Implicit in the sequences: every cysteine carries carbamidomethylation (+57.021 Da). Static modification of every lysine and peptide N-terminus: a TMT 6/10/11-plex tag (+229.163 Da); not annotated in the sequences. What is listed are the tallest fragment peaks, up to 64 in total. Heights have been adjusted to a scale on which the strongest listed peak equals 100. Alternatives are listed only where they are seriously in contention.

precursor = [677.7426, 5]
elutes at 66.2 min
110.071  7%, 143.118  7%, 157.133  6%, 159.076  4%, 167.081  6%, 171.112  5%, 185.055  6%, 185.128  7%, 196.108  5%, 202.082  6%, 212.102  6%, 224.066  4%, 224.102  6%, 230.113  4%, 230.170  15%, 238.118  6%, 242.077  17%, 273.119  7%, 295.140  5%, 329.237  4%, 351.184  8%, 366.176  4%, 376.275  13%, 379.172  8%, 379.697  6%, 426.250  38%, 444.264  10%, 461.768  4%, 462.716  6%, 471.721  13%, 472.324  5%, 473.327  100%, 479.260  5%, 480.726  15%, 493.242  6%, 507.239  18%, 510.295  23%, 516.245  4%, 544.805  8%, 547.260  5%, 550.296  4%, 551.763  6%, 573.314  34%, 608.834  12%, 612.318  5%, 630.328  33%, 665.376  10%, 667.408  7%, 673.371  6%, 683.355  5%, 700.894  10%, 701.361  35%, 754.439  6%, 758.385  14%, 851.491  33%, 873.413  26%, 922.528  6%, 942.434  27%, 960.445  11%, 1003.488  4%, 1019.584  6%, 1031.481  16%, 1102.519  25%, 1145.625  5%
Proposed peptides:
1. VDEGAGDSAAVASGGAQTLALAGS[Phospho]PAPSGHPK (99%)
Modifications: phosphorylation on S24; Mass error: +0.1 ppm; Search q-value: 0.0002; From protein: Opioid growth factor receptor (OGFR, Q9NZT2); Species: Homo sapiens; Neutral mass: 3383.677 Da
Peak labels: 473.327 is y2; 426.250 is y6++; 701.361 is b5; 851.491 is y6; 630.328 is b4; 942.434 is b8-H2O; 873.413 is b7; 1102.519 is b10; 510.295 is y8++; 1031.481 is b9; 230.170 is intact tag; 758.385 is b6; 376.275 is y1; 608.834 is y11-H3PO4++; 960.445 is b8; 665.376 is y12-H3PO4++; 444.264 is b2; 700.894 is y13-H3PO4++; 379.172 is internal PSGH; 544.805 is y9-H3PO4++; 185.128 is internal LA; 110.071 is immonium H; 143.118 is internal AV-CO; 667.408 is y4; 273.119 is internal ASGG; 922.528 is y7; 157.133 is internal LA-CO; 754.439 is y5; 673.371 is a5; 202.082 is internal SGG; 212.102 is internal QT-H2O; 1019.584 is y8; 683.355 is b5-H2O; 1145.625 is y10-H3PO4; 612.318 is b4-H2O; 171.112 is internal AV; 547.260 is internal PAPSGH; 159.076 is internal SA; 1003.488 is a9; 329.237 is b1; 230.113 is internal QT; 461.768 is y7++

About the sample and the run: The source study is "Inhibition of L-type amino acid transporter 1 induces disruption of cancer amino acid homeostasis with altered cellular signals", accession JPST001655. The sample analysed here came from Homo sapiens. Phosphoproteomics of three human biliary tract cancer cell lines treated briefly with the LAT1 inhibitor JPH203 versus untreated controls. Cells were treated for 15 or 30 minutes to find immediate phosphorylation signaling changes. Digested with trypsin. The instrument in this experiment was Q Exactive.